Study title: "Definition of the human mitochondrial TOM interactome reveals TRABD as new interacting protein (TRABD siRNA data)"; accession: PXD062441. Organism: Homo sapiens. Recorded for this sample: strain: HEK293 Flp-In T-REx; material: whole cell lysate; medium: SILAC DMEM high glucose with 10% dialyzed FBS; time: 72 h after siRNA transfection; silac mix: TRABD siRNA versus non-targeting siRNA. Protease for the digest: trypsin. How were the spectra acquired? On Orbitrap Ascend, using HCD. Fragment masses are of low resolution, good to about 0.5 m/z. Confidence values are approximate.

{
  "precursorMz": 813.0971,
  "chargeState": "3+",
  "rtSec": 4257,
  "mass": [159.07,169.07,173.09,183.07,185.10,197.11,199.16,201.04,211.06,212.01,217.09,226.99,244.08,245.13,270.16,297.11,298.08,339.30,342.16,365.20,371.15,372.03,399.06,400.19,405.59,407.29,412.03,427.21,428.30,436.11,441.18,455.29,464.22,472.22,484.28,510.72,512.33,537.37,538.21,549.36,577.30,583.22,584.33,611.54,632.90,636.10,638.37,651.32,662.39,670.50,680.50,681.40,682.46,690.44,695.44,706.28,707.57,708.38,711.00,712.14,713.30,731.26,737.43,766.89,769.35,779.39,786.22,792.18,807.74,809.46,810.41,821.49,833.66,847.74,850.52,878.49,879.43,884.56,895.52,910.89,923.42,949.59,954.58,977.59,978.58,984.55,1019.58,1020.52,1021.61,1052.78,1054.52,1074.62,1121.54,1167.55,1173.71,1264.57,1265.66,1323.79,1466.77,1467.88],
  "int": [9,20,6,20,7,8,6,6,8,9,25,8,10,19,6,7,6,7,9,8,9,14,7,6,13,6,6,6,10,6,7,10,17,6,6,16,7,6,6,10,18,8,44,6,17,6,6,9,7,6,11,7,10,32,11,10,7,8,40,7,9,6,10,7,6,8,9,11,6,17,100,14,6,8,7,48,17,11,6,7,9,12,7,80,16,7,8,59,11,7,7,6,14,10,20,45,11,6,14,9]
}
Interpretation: AVVHGILMGVPVPFPIPEPDGC[Carbamidomethyl]K[Label:13C(6)15N(2)] (prob. 0.99)
Formula: C106[13C]6H177N25[15N]2O29S2; Calculated mass: 2436.2789 Da; Matched intensity: 52%; Bond coverage: 17 of 22; Source protein: NPC intracellular cholesterol transporter 2 (NPC2, P61916); Location: 72-94; Taxon: Homo sapiens; Order not fixed by the main ion series: A1-V3, D20-K23
Fragment annotation: y4 2+ 244.08, y5 584.33, y6 713.30, y7 810.41, y7 2+ 405.59, y8 923.42, y9 1020.52, y9 2+ 510.72, y10 1167.55, y11 1264.57, y11 2+ 632.90, y12 2+ 682.46, b3 270.16, b4 407.29, b5 464.22, b6 577.30, b7 690.44, b8 821.49, b9 878.49, b10 977.59, b11 1074.62, b12 1173.71, b13 2+ 636.10, y2-H2O 297.11, a6 549.36, a9 850.52, a10 949.59, b9 isotope 879.43, b10 isotope 978.58, y9 isotope 1021.61, y11 isotope 1265.66